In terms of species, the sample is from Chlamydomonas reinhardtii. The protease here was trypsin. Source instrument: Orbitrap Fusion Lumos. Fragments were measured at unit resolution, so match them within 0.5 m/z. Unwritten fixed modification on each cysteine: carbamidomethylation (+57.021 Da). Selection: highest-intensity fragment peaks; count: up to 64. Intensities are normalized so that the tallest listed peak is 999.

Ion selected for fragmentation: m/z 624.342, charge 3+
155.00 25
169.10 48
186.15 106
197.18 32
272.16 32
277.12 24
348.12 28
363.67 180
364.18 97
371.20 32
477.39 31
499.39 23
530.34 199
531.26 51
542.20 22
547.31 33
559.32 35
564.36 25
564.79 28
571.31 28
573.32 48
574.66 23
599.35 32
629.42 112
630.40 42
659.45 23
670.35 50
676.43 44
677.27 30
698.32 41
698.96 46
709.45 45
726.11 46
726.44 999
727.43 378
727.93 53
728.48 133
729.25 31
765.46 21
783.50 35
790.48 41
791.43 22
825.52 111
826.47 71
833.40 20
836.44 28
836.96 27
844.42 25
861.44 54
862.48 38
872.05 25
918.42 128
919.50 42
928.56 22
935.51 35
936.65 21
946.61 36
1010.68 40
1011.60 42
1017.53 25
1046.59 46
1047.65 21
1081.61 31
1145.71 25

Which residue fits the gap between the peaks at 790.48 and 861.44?
Spacing 70.96 -> alanine (A), residue mass 71.04.

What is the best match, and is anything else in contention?
KAYLAENAGKVPVGSNPR
Reliability: confident, 99%

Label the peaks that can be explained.
726.44 [y7], 727.43 [y7 13C], 530.34 [y5], 363.67 [y7^2], 918.42 [b9], 629.42 [y6], 825.52 [y8], 826.47 [y8 13C], 861.44 [b8], 531.26 [y5 13C], 1046.59 [b10], 709.45 [y7-NH3], 676.43 [b6], 919.50 [b9 13C], 630.40 [y6 13C], 790.48 [b7], 1010.68 [y10], 862.48 [b8 13C], 547.31 [b5], 272.16 [y2], 477.39 [y9^2], 1081.61 [y11], 872.05 [y17^2], 1145.71 [b11], 1047.65 [b10 13C]

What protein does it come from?
Large ribosomal subunit protein bL28c (CHLRE_06g265800v5, A8HWS8), residues 120 to 137.